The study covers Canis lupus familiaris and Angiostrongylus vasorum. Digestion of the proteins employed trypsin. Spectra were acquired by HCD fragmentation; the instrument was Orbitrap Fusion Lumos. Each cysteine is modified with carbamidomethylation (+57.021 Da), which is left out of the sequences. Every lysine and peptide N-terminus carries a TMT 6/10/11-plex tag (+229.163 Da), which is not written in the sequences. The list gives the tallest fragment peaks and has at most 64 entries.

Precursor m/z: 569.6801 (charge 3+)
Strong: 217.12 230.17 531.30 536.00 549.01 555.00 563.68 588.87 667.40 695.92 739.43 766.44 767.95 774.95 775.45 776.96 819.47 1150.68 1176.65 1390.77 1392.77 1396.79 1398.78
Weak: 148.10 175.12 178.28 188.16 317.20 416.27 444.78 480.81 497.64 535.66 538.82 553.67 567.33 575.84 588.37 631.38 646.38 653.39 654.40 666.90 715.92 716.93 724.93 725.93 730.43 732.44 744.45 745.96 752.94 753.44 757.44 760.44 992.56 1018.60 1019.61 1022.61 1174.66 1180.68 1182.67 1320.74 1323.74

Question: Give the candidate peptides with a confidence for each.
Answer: SVDKSTGKPT
Probability: 0.99

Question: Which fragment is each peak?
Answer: [(217.12, "y2"), (230.17, "tag ion"), (317.20, "b1"), (416.27, "b2"), (444.78, "b4²⁺"), (531.30, "b3"), (538.82, "b6²⁺"), (563.68, "p-H2O³⁺"), (567.33, "b7²⁺"), (588.87, "y7²⁺"), (646.38, "y8²⁺"), (695.92, "y9²⁺"), (732.44, "y5"), (745.96, "b8²⁺"), (819.47, "y6")]

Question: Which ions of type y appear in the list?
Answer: y2, y5, y6, y7, y8 and y9.

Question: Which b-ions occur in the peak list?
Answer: b1, b2, b3, b4, b6, b7 and b8.